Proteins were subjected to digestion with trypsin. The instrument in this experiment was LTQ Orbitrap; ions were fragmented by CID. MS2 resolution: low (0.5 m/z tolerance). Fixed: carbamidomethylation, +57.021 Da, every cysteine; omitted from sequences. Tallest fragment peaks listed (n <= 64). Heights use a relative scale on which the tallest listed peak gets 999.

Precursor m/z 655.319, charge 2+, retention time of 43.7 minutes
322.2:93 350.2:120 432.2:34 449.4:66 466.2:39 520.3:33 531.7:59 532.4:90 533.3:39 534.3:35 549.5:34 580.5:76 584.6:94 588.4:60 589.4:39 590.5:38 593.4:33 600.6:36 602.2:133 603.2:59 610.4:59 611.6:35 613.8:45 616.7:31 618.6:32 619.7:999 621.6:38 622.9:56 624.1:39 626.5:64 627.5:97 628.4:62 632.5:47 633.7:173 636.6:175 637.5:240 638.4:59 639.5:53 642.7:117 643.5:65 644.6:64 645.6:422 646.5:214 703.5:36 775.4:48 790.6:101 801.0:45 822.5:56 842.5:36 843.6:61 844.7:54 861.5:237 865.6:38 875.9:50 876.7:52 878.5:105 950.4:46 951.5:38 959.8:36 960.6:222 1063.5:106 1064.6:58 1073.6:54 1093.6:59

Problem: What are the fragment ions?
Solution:
m/z 588.4: y6
m/z 703.5: y7 +D
m/z 790.6: y8 +S
m/z 861.5: y9 +A
m/z 960.6: y10 +V
m/z 350.2: b2 +WY
m/z 449.4: b3 +V
m/z 520.3: b4 +A
m/z 322.2: a2

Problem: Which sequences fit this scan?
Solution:
* WYVASDGGVVEK: 90%